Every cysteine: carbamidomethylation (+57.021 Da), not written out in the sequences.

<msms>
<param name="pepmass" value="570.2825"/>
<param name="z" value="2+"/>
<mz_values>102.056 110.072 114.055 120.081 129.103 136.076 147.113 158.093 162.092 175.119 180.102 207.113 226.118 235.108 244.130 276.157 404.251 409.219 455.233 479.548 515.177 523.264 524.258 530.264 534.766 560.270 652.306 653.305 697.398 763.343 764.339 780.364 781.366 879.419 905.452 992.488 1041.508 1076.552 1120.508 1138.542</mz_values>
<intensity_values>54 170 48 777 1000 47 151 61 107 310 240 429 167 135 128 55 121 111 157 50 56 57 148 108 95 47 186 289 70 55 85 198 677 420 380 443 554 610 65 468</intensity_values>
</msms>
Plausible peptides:
1. FSGEDTVKEK - 99%
Modified residues: none | Formula: C49H78N12O19 | Mass error: -0.2 ppm | Explained intensity: 38% | Cleavages seen: 5 of 9 | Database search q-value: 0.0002 | Order not fixed by the main ion series: G3-V7
Matched peaks:
* 129.103 = y1-H2O
* 120.081 = immonium F
* 992.488 = y9
* 207.113 = a2
* 905.452 = y8
* 147.113 = y1
* 235.108 = b2
* 404.251 = y3
* 276.157 = y2
* 102.056 = immonium E

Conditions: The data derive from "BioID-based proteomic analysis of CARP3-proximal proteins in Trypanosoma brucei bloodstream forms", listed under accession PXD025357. The biological material was derived from Trypanosoma brucei. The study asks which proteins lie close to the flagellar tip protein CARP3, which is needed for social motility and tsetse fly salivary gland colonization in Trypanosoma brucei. Experimental condition: material: cells; time: bloodstream form. Cleavage enzyme: trypsin. Acquisition was done on Q Exactive. The peak lists were processed by MaxQuant, which moves fragments of known charge to their 1+ m/z.